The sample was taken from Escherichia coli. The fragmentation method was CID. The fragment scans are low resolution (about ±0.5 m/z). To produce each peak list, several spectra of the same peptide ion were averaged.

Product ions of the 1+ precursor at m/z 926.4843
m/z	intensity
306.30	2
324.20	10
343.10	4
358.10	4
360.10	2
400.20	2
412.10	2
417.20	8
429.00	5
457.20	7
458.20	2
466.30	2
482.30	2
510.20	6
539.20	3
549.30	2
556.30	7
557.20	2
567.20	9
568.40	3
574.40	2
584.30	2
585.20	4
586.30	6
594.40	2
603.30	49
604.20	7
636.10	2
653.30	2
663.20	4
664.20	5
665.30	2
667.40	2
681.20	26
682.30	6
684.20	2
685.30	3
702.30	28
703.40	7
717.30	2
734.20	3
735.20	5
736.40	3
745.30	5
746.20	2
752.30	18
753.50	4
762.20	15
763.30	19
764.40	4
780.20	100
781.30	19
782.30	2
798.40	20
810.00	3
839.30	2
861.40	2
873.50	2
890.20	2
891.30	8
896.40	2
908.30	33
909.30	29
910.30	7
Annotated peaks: 417.20 is y4, 603.30 is y5, 702.30 is y6, 324.20 is b3, 567.20 is b5, 681.20 is b6, 780.20 is b7, 762.20 is b7-H2O, 752.30 is a7, 908.30 is precursor-H2O, 604.20 is y5 M+1, 682.30 is b6 M+1, 703.40 is y6 M+1, 781.30 is b7 M+1
Best candidate: SHVWGNVK
Est. probability: 0.99
PTMs: none | Formula: C42H63N13O11 | Calculated mass: 925.4770 Da | Explained intensity: 60% | Protein: 3-oxoacyl-[acyl-carrier-protein] synthase 1 (fabB, P0A953) | Position in protein: 46-53 | Order taken from the database: S1-H2